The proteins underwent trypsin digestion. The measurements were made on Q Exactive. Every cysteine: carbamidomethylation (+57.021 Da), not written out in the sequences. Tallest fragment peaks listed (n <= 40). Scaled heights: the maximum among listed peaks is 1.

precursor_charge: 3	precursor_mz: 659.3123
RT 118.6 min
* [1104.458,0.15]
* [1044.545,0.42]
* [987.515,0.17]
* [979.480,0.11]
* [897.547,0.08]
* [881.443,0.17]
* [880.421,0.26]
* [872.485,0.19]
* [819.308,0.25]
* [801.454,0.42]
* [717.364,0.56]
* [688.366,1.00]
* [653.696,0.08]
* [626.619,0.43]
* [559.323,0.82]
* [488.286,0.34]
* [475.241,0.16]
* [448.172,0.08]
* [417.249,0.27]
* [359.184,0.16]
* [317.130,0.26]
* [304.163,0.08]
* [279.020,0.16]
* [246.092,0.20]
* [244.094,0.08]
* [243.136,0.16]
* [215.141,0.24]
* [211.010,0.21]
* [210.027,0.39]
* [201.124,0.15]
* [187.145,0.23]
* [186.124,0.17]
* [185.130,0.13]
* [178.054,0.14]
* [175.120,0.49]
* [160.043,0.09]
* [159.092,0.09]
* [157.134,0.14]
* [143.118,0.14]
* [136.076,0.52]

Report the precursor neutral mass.
The value is 1974.915 Da, the product of (m/z − 1.00728) and 3.

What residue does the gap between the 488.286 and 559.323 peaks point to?
A gap of 71.037 fits alanine (A), residue mass 71.037.

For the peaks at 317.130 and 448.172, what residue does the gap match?
Observed difference: 131.042. Matching residue: methionine (M). Residue mass: 131.040.

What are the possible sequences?
MNAMNQELGDALEAAIER
Certainty: very strong, 99%
Other candidates: n/a

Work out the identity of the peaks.
internal-AL-CO (157.134), y(1) (175.120), internal-AL (185.130), internal-EL-CO (215.141), internal-EL (243.136), internal-GDA (244.094), b(2) (246.092), y(2) (304.163), b(3) (317.130), y(3) (417.249), b(4) (448.172), y(4) (488.286), y(5) (559.323), y(6) (688.366), y(7) (801.454), y(8) (872.485), y(9) (987.515), y(10) (1044.545), b(10) (1104.458)

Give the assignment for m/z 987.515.
The peak at m/z 987.515 comes from y(9), that is, the last 9 residues (DALEAAIER), charge 1+.

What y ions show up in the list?
y1, y2, y3, y4, y5, y6, y7, y8, y9 and y10.

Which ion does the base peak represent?
The ion y(6) accounts for m/z 688.366: the last 6 residues (EAAIER), charge 1+.

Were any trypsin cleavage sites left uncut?
Missed cleavages: none.